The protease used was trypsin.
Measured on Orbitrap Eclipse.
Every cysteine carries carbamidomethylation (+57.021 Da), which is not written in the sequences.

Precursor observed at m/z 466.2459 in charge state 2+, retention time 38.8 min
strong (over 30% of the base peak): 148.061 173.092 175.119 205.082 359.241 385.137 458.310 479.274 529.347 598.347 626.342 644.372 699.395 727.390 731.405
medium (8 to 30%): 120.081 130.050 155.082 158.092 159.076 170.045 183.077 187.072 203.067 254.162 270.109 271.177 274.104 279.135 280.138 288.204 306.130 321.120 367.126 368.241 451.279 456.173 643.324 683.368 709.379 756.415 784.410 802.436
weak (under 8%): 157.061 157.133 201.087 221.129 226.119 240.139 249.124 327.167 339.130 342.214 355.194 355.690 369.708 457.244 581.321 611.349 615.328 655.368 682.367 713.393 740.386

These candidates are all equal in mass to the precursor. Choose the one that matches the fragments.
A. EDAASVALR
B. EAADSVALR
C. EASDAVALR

C; EASDAVALR.

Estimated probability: 0.99
Ions assigned: y1-NH3 158.092; int AS 159.076; a2 173.092; y1 175.119; b2-H2O 183.077; int DA 187.072; b2 201.087; int SD 203.067; b3-H2O 270.109; y2-NH3 271.177; int ASD 274.104; y2 288.204; y3-NH3 342.214; y3 359.241; b4-H2O 385.137; b5-H2O 456.173; parent-H2O²⁺ 457.244; y4 458.310; y5 529.347; y6 644.372; y7-H2O 713.393; y7 731.405; y8 802.436
Probable second peptide in the scan: RPPQFTGE, 2+, precursor 466.24. Ions: y1 148.061; y2 205.082; b2 254.162; y3 306.130; b4 479.274; b5 626.342; b6 727.390; b7 784.410